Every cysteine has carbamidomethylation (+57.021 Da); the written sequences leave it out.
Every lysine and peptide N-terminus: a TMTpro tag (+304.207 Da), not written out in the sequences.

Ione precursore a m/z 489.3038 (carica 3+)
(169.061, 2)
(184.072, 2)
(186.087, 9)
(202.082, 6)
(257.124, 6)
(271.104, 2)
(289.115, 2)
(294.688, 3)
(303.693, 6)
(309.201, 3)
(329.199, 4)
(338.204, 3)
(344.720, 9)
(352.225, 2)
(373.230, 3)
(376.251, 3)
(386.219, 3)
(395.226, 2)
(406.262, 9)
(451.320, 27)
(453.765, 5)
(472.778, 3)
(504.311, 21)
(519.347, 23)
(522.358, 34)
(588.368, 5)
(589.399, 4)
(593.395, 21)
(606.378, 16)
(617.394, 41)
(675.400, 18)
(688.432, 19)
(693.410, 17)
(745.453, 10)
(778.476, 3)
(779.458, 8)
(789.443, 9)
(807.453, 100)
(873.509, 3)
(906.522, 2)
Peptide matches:
#1 AAGLAGQAAK	confident, 99%
Mods: only the fixed ones | Molecular formula: C52[13C]14H114N14[15N]4O18 | Theoretical neutral mass: 1464.8910 Da | Precursor error: -0.9 ppm | Bonds covered: 8 of 9 | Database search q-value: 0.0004
Interpreted peaks: internal-AGQ at 257.124 | b_1 at 376.251 | y_1 at 451.320 | b_3 at 504.311 | y_2 at 522.358 | a_4 at 589.399 | y_3 at 593.395 | b_4 at 617.394 | b_5 at 688.432 | b_6 at 745.453 | y_5 at 778.476 | b_7 at 873.509

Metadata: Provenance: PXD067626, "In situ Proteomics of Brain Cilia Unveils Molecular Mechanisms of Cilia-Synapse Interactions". The sample was taken from Mus musculus. Sample details: extract: streptavidin-enriched biotinylated proteins; fraction: fraction 8. Proteolysis: trypsin. Dissociation method: HCD.